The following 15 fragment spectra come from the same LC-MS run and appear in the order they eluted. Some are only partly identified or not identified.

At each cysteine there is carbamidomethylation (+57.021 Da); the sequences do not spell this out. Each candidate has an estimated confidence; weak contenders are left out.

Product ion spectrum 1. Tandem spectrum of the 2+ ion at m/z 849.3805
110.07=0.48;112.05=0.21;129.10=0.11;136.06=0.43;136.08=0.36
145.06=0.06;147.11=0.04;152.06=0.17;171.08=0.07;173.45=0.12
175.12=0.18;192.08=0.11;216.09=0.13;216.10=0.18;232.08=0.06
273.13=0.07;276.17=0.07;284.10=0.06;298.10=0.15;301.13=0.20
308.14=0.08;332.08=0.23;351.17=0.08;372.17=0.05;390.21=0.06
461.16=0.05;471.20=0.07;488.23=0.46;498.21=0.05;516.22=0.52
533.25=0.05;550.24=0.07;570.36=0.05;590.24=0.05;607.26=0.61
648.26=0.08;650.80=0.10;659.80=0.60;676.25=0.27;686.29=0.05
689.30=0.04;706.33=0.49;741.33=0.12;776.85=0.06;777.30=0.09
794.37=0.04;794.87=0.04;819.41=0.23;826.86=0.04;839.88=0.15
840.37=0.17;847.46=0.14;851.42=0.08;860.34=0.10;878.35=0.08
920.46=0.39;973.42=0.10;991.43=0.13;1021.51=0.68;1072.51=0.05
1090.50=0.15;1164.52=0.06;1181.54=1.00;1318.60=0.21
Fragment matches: 175.12: y1+ +R, 276.17: y2+ +T, 390.21: y3+ +N, 550.24: y4+ +C, 607.26: y5+ +G, 706.33: y6+ +V, 819.41: y7+ +I, 920.46: y8+ +T, 1021.51: y9+ +T, 1181.54: y10+ +C, 1318.60: y11+ +H, 659.80: y11++, 741.33: y12++ +Y, 776.85: y13++ +A, 145.06: b2+ +SG, 216.10: b3+ +A, 516.22: b5+ +YH, 676.25: b6+ +C, 777.30: b7+ +T, 878.35: b8+ +T, 991.43: b9+ +I, 1090.50: b10+ +V, 590.24: y5-NH3+, 689.30: y6-NH3+, 1164.52: y10-NH3+, 650.80: y11-H2O++, 498.21: b5-H2O+, 860.34: b8-H2O+, 973.42: b9-H2O+, 488.23: a5+, 648.26: a6+, 839.88: prec-H2O++, 840.37: prec-NH3++, 273.13: internal YH-CO, 298.10: internal HC, 301.13: internal YH, 372.17: internal AYH, 461.16: internal YHC, 110.07: imm. H, 136.08: imm. Y
Ranked matches:
1. SGAYHCTTIVGCNTR isolated at M+1: very high, 99%

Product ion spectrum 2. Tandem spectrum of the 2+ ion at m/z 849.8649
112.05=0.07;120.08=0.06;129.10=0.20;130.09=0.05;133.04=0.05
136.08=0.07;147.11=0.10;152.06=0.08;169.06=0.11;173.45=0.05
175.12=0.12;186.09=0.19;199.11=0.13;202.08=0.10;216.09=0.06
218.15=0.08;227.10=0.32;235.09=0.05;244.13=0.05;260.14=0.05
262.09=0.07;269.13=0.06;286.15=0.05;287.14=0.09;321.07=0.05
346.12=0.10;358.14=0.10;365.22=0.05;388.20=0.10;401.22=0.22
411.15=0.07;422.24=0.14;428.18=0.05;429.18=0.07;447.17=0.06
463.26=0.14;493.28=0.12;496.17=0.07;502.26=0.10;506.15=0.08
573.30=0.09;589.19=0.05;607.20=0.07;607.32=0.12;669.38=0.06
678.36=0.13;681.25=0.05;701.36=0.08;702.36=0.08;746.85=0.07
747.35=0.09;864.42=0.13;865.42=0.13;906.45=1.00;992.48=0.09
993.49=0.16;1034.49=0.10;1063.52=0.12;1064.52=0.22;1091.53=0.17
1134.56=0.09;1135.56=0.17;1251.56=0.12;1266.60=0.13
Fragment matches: 147.11: y1+ +K, 218.15: y2+ +A, 365.22: y3+ +F, 422.24: y4+ +G, 493.28: y5+ +A, 607.32: y6+ +N, 678.36: y7+ +A, 906.45: y9+ +PM, 1091.53: y11+ +GQ, 1251.56: y12+ +C, 186.09: b2+ +GQ, 287.14: b3+ +T, 447.17: b4+ +C, 607.20: b5+ +C, 129.10: y1-H2O+, 130.09: y1-NH3+, 169.06: b2-NH3+, 269.13: b3-H2O+, 589.19: b5-H2O+, 346.12: internal CGQ, 506.15: internal CCGQ, 120.08: imm. F, 133.04: imm. C(cam)
Ranked matches:
1. GQTCCGQPMANAGFAK isolated at M+1: very high, 99%

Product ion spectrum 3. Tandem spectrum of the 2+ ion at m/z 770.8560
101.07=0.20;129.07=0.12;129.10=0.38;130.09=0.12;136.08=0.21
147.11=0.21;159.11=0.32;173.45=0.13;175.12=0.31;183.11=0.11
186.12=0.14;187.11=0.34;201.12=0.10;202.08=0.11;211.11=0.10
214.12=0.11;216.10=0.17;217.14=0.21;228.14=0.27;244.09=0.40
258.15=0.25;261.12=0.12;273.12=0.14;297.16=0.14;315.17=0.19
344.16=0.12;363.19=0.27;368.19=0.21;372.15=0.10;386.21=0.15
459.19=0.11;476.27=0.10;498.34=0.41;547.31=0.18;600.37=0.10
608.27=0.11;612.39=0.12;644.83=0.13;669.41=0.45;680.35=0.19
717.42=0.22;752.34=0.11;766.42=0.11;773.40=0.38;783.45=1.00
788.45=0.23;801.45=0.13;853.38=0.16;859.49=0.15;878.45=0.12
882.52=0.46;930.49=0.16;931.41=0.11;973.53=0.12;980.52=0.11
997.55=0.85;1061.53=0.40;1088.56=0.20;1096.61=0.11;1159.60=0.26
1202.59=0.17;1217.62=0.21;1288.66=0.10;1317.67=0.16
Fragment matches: 147.11: y1+ +K, 608.27: y5+, 129.07: b2+ +GA, 129.10: y1-H2O+, 130.09: y1-NH3+, 101.07: a2+
Ranked matches:
1. GALDCGATAINEAM(ox)K isolated at M+3: very low, 35%
2. another sequence or form: moderate, 65%

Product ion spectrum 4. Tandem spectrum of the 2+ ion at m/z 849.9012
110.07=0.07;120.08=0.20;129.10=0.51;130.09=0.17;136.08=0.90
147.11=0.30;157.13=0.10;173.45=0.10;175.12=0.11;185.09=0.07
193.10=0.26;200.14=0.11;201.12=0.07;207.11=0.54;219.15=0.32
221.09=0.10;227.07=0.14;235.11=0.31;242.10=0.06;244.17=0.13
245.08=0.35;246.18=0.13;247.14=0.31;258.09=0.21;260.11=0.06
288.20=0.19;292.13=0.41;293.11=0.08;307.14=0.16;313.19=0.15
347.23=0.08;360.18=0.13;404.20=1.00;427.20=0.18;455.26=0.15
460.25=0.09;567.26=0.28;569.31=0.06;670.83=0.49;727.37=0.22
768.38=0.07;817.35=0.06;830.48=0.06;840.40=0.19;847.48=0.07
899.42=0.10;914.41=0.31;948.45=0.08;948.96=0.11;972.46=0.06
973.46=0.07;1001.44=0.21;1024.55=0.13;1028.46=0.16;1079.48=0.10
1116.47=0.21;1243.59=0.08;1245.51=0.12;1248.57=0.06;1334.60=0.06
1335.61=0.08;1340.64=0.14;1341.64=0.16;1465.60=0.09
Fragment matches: 147.11: y1+ +K, 246.18: y2+ +V, 347.23: y3+ +T, 768.38: y6+ +YEE, 899.42: y7+ +M, 1028.46: y8+ +E, 1243.59: y10+ +SK, 1340.64: y11+ +P, 670.83: y11++, 727.37: y12++ +L, 245.08: b2+ +ED, 129.10: y1-H2O+, 130.09: y1-NH3+, 227.07: b2-H2O+, 840.40: prec-H2O++, 313.19: internal PSK, 136.08: imm. Y, 1341.64: y11+ 13C
Ranked matches:
1. EDLPSKEMYEETVK isolated at M+1: very high, 99%

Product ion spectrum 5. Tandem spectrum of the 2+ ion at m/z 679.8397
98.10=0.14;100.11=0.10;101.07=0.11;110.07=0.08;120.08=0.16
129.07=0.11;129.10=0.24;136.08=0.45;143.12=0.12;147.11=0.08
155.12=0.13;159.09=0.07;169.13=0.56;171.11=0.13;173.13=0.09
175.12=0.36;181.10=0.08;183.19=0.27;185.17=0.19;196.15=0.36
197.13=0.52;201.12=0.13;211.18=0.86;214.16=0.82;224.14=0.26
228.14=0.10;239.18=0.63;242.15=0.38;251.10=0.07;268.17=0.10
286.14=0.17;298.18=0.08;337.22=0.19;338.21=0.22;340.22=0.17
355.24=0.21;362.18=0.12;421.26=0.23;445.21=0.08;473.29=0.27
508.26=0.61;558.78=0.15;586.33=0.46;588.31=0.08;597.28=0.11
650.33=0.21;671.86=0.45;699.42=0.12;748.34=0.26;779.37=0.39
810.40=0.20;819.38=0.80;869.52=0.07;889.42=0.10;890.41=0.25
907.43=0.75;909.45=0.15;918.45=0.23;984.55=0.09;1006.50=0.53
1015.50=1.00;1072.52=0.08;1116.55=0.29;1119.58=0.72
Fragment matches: 175.12: y1+ +R, 586.33: y5+, 699.42: y6+ +I, 869.52: y8+ +GL, 984.55: y9+ +D, 101.07: imm. Q
Ranked matches:
1. DMQDGLIPVTNR: moderate, 80%
2. another sequence or form: very low, 20%

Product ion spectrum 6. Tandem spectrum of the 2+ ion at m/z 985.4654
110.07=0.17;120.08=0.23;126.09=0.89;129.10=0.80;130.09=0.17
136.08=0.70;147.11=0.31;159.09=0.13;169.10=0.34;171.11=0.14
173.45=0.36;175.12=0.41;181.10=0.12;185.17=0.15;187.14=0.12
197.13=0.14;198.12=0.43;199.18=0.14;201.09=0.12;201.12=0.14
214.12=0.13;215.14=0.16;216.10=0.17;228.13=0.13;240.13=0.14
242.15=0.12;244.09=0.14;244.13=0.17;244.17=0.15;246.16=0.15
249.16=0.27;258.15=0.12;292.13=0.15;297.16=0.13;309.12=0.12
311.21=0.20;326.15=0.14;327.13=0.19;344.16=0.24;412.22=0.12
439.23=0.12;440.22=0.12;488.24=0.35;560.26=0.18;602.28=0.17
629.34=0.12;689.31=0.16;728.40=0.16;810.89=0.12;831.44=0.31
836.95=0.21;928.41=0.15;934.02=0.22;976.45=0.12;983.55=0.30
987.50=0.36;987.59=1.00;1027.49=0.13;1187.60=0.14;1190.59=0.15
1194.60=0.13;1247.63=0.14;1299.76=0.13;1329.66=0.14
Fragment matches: 147.11: y1+ +K, 488.24: y4+ +PDE, 602.28: y5+ +N, 928.41: y7+ +YY, 1027.49: y8+ +V, 216.10: b2+ +QS, 344.16: b3+ +Q, 129.10: y1-H2O+, 130.09: y1-NH3+, 258.15: y2-H2O+, 326.15: b3-H2O+, 327.13: b3-NH3+, 439.23: b4-H2O+, 440.22: b4-NH3+, 976.45: prec-NH3++, 136.08: imm. Y
Ranked matches:
1. QSQIVDGDVVYYNPDEK isolated at M+1: high, 90%

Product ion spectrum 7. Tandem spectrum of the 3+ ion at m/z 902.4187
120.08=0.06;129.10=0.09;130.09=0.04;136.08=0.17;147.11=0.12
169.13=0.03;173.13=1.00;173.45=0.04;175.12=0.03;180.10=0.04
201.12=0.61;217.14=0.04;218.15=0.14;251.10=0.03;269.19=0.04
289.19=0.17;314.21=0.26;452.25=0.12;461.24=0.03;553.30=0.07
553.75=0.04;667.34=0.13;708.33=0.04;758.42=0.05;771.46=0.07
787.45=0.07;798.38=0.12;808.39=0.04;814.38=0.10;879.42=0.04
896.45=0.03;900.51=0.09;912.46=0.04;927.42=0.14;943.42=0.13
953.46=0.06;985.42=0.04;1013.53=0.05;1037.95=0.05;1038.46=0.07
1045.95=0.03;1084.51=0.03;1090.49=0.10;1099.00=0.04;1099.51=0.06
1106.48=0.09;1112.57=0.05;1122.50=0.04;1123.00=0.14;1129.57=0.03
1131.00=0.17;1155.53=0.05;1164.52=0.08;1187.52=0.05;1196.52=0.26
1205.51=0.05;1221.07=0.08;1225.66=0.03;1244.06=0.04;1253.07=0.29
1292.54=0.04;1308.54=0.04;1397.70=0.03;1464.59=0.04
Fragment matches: none made
Ranked matches: unassigned

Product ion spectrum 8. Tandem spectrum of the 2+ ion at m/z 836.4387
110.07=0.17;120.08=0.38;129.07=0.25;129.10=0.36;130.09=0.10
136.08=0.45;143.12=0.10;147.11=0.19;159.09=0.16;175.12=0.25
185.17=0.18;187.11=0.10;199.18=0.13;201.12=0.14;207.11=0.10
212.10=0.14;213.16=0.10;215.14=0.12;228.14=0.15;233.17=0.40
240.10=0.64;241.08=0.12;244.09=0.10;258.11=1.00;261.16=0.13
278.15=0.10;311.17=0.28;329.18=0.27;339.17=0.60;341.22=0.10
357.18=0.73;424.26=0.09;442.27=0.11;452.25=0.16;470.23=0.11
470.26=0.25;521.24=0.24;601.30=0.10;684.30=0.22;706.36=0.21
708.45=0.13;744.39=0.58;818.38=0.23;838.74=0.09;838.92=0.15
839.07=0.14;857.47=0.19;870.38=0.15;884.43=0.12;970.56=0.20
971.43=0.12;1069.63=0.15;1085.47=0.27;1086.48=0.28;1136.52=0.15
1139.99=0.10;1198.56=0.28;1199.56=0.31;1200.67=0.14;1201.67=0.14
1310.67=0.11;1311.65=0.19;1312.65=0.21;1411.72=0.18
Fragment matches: none made
Ranked matches: unknown

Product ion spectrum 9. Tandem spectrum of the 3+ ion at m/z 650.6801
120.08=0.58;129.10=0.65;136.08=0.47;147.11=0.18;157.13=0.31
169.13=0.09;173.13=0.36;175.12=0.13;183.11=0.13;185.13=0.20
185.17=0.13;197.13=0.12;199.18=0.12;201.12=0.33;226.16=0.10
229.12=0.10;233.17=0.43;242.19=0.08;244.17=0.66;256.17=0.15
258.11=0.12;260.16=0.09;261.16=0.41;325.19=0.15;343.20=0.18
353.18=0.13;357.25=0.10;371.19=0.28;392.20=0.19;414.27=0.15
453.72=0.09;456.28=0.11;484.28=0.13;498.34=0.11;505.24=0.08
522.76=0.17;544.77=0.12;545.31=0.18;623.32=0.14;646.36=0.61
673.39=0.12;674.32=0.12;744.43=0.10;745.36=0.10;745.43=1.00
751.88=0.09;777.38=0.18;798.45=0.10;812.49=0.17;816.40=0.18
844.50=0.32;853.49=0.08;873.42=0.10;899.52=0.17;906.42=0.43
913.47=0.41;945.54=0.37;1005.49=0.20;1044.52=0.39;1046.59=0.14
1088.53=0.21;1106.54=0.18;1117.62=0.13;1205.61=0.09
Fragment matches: 147.11: y1+ +K, 244.17: y2+ +P, 357.25: y3+ +L, 414.27: y4+ +G, 545.31: y5+ +M, 646.36: y6+ +T, 745.43: y7+ +V, 844.50: y8+ +V, 945.54: y9+ +T, 242.19: b2+ +LK, 777.38: b7+, 906.42: b8+ +E, 453.72: b8++, 1005.49: b9+ +V, 1106.54: b10+ +T, 1205.61: b11+ +V, 129.10: y1-H2O+, 226.16: y2-H2O+, 1088.53: b10-H2O+, 544.77: b10-H2O++, 258.11: internal GAE, 136.08: imm. Y
Ranked matches:
1. LKDQ(deam)YGAEVTVVTMGLPK: high, 90%

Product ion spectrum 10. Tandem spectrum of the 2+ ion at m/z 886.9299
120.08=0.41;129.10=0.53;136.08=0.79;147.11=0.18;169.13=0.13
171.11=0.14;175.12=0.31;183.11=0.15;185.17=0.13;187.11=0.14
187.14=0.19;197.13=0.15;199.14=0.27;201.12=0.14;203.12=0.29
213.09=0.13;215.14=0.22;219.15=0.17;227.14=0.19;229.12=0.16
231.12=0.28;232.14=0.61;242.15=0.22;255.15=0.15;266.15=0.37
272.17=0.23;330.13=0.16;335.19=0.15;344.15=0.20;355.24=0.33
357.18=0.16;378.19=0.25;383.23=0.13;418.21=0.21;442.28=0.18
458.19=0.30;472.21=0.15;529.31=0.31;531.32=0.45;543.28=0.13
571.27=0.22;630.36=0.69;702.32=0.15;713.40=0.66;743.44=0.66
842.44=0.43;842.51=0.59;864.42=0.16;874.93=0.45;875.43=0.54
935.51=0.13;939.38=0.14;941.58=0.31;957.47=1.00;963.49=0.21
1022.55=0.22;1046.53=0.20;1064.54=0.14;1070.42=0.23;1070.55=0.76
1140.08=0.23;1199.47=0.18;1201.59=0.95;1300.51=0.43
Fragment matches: 175.12: y1+ +R, 232.14: y2+ +G, 418.21: y4+ +AD, 713.40: y7+ +PVV, 842.44: y8+ +E, 957.47: y9+ +D, 1070.55: y10+ +I, 1201.59: y11+ +M, 242.15: b3+ +GAI, 357.18: b4+ +D, 472.21: b5+ +D, 571.27: b6+ +V, 702.32: b7+ +M, 543.28: a6+, 330.13: internal DDV, 344.15: internal IDD
Ranked matches:
1. GAIDDVMIDEPVVADGR isolated at M+1: very high, 99%

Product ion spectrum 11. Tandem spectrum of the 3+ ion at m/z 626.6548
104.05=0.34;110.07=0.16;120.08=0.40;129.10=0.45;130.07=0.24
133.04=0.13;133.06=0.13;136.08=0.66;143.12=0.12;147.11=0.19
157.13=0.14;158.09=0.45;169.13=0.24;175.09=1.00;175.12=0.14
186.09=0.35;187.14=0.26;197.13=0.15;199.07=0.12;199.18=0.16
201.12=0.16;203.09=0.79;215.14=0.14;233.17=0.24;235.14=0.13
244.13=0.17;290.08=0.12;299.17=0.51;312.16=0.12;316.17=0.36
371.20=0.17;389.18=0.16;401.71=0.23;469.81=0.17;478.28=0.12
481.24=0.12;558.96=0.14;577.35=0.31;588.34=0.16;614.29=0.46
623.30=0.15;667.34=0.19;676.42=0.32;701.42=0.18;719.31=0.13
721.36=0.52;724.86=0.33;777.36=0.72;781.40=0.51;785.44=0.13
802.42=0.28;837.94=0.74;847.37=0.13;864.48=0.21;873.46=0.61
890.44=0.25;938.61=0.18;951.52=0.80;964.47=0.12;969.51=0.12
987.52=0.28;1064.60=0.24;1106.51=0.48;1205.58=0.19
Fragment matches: 147.11: y1+ +K, 371.20: y3+ +SH, 614.29: y5+ +NE, 777.36: y6+ +Y, 389.18: y6++, 890.44: y7+ +I, 1106.51: y9+ +SE, 1205.58: y10+ +V, 667.34: y11++ +K, 724.86: y12++ +D, 781.40: y13++ +L, 837.94: y14++ +L, 558.96: y14+++, 873.46: y15++ +A, 203.09: b2+ +MA, 316.17: b3+ +L, 987.52: b9+, 129.10: y1-H2O+, 969.51: b9-H2O+, 175.09: a2+, 244.13: internal DK, 104.05: imm. M, 110.07: imm. H, 136.08: imm. Y
Ranked matches:
1. MALLDKVSEIYNESHK isolated at M+1: very high, 99%

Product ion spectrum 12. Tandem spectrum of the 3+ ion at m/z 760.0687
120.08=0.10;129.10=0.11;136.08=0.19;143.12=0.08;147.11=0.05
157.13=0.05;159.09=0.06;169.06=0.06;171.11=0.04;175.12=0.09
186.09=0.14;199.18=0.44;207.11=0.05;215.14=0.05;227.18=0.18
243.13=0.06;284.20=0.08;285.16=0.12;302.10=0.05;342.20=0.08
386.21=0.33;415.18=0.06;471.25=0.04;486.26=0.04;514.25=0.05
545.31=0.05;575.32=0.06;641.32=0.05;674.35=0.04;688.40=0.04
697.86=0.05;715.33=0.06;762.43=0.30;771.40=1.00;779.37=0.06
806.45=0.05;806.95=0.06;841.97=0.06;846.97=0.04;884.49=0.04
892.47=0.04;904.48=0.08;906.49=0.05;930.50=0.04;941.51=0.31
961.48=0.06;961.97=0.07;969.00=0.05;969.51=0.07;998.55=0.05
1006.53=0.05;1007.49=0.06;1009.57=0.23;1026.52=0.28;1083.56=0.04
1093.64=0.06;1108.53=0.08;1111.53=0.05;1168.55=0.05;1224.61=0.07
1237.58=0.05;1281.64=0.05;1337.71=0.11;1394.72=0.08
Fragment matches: 175.12: y1+ +R, 545.31: y4+ +EQL, 674.35: y5+ +E, 771.40: y6+ +P, 386.21: y6++, 884.49: y7+ +I, 846.97: y16++, 904.48: y17++ +N(deam), 969.00: y18++ +E, 1026.52: y19++ +D, 227.18: b2+ +II, 342.20: b3+ +D, 471.25: b4+ +E, 941.51: b9+, 1224.61: b12+ +PDA, 1337.71: b13+ +I, 1394.72: b14+ +G, 697.86: b14++, 199.18: a2+, 143.12: internal IG-CO, 171.11: internal IG, 284.20: internal IGI, 302.10: internal EN(deam)G, 969.51: y18++ 13C
Ranked matches:
1. IIDEN(deam)GGKLPDAIGIPEEQLR: very high, 98%

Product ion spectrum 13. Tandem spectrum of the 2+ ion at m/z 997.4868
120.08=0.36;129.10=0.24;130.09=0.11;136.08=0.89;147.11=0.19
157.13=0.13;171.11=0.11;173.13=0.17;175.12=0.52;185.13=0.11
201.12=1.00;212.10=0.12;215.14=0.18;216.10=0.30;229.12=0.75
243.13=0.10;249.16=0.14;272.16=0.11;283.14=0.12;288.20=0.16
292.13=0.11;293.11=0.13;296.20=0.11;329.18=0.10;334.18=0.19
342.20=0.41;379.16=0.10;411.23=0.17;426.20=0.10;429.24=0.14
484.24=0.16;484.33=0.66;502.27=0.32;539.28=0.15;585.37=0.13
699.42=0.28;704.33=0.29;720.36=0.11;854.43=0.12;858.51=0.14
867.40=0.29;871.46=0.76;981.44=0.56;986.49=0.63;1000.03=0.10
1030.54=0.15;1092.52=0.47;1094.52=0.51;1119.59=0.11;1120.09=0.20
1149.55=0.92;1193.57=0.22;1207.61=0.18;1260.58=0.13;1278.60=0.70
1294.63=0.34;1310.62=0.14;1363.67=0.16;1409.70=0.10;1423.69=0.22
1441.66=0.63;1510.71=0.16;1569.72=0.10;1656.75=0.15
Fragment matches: 175.12: y1+ +R, 502.27: y4+ +AQQ, 704.33: y6+ +SD, 867.40: y7+ +Y, 981.44: y8+ +N, 1094.52: y9+ +L, 1207.61: y10+ +L, 1294.63: y11+ +S, 1423.69: y12+ +E, 1510.71: y13+ +S, 171.11: b2+ +IG, 334.18: b3+ +Y, 120.08: imm. F, 136.08: imm. Y
Ranked matches:
1. IGYFSESLLNYSDAQQR isolated at M+3: very high, 99%

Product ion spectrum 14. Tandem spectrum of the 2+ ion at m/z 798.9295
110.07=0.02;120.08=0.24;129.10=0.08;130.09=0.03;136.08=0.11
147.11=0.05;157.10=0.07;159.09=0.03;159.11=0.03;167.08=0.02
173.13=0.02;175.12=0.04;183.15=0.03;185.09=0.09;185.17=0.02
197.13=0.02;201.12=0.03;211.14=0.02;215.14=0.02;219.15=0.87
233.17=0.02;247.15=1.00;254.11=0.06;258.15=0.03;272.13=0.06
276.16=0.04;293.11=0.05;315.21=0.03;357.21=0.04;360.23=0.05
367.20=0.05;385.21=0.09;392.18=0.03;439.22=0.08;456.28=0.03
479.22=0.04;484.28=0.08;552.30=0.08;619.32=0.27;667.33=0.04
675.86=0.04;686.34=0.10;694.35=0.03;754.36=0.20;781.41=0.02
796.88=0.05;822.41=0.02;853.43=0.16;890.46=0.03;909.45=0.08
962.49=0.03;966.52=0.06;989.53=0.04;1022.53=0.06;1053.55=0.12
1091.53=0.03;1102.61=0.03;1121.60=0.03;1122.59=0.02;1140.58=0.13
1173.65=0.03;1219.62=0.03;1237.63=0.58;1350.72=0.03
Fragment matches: none made
Ranked matches: no peptide assigned

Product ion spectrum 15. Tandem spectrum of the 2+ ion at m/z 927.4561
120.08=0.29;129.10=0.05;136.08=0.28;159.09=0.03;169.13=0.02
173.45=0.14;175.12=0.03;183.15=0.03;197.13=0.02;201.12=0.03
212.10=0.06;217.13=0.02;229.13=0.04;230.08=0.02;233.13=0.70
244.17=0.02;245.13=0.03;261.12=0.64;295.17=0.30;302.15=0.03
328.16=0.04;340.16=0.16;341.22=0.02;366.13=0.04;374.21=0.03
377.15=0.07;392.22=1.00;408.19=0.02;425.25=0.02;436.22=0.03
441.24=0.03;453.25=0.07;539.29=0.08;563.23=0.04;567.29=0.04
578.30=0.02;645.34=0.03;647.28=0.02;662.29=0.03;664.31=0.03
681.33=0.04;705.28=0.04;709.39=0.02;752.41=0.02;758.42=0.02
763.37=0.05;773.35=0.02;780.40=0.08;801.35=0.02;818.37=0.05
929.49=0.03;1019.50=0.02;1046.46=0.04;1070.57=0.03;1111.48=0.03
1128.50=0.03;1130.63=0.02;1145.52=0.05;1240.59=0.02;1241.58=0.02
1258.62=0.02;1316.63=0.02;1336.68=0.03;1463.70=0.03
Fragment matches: 295.17: y2+ +YI, 392.22: y3+ +P, 539.29: y4+ +F, 709.39: y6+ +IG, 366.13: b3+ +SDY, 705.28: b6+ +PNQ, 818.37: b7+ +I, 1046.46: b9+ +NN, 1145.52: b10+ +V, 374.21: y3-H2O+, 801.35: b7-NH3+, 1128.50: b10-NH3+, 1240.59: b11-H2O+, 1241.58: b11-NH3+, 212.10: internal PN, 217.13: internal FP-CO, 233.13: internal YP-CO, 245.13: internal FP, 261.12: internal YP, 302.15: internal GFP, 328.16: internal NNV, 340.16: internal PNQ, 408.19: internal FPY, 441.24: internal INNV, 453.25: internal PNQI, 567.29: internal PNQIN, 681.33: internal PNQINN, 120.08: imm. F, 136.08: imm. Y
Ranked matches:
1. SDYPNQINNVIGFPYI: high, 90%
2. SDYPNQINNVLGFPYI: very low, 5%
These differ only by I and L, which have the same mass.

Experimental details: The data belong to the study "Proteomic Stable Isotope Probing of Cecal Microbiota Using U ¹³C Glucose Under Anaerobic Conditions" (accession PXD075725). Recorded for this sample: organism: mouse cecal microbiota; treatment: 100% U-13C glucose labelling; medium: deoxygenated M9 medium with 0.3 g/L sodium thioglycolate; setting: anaerobic incubation. Digestion: trypsin. MS/MS on Orbitrap Fusion Lumos, fragmentation by HCD.